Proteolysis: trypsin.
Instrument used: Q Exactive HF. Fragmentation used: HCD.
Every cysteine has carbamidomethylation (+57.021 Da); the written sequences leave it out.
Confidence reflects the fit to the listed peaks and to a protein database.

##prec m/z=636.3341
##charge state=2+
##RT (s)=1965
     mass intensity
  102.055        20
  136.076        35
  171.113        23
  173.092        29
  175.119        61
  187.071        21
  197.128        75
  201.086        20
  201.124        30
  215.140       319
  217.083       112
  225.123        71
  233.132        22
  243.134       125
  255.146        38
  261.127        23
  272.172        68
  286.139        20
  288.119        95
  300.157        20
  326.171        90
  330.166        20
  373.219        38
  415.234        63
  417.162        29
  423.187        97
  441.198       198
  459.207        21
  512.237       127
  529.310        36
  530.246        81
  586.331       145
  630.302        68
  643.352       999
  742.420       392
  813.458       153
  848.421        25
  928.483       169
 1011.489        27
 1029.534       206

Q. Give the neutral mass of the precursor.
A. 1270.654 Da, where the mass equals 2 times (m/z − 1.00728).

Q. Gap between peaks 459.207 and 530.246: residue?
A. The gap comes to 71.039. The residue that fits is alanine (A), residue mass 71.037.

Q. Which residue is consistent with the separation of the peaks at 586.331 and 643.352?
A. The distance between the peaks is 57.021, which fits the residue mass of glycine (G), 57.021.

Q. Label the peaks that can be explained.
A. 175.119 y1+ +R, 272.172 y2+ +P, 373.219 y3+ +T, 529.310 y5+ +GV, 586.331 y6+ +G, 643.352 y7+ +G, 742.420 y8+ +V, 813.458 y9+ +A, 928.483 y10+ +D, 1029.534 y11+ +T, 243.134 b2+ +EL, 459.207 b4+ +TD, 530.246 b5+ +A, 255.146 y2-NH3+, 225.123 b2-H2O+, 326.171 b3-H2O+, 441.198 b4-H2O+, 512.237 b5-H2O+, 102.055 a1+, 215.140 a2+, 171.113 int AV, 187.071 int DA, 201.124 int VT, 217.083 int TD, 286.139 int DAV, 288.119 int TDA, 330.166 int LTD

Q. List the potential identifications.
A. ELTDAVGGGVTPR, probability 0.99

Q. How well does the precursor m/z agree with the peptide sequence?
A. Referenced to the computed m/z of 636.3331, the error is +1.5 ppm.

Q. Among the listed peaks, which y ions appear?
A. y1, y2, y3, y5, y6, y7, y8, y9, y10 and y11.